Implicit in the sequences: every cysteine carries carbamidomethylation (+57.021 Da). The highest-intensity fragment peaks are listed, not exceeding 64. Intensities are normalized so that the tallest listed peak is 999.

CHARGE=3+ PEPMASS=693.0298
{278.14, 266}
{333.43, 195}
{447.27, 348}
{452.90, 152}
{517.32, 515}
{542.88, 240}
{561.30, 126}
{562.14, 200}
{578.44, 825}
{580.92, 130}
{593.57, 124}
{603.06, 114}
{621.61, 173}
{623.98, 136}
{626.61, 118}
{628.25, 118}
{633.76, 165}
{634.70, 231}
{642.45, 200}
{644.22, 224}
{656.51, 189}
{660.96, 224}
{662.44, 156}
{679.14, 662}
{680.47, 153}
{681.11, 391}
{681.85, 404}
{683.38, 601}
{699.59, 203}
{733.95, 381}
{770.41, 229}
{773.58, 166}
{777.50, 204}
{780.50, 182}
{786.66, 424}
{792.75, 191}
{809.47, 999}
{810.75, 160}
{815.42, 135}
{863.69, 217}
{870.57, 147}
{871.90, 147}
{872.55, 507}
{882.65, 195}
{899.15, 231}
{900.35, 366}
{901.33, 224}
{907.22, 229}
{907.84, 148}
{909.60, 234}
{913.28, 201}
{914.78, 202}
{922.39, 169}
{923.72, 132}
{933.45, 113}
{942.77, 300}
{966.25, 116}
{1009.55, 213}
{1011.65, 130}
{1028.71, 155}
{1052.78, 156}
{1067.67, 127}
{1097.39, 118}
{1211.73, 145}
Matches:
1) LTELQEKEIALESSEVMK | high, 99%
Elemental formula: C89H153N21O33S; Calculated monoisotopic mass: 2076.0660 Da; Mass error: +0.7 ppm; Matched intensity: 27%; Cleavages seen: 7 of 17
Fragment assignments: 278.14 y2, 542.88 b9^2+, 578.44 b10^2+, 680.47 y6, 699.59 b12^2+, 733.95 b13-H2O^2+, 786.66 b14^2+, 809.47 y7, 900.35 b16^2+, 922.39 y8, 966.25 b17^2+

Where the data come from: Sample species: Arabidopsis thaliana. The proteins underwent trypsin digestion. Mass spectrometer: LTQ Orbitrap. Fragments were measured at unit resolution, so match them within 0.5 m/z.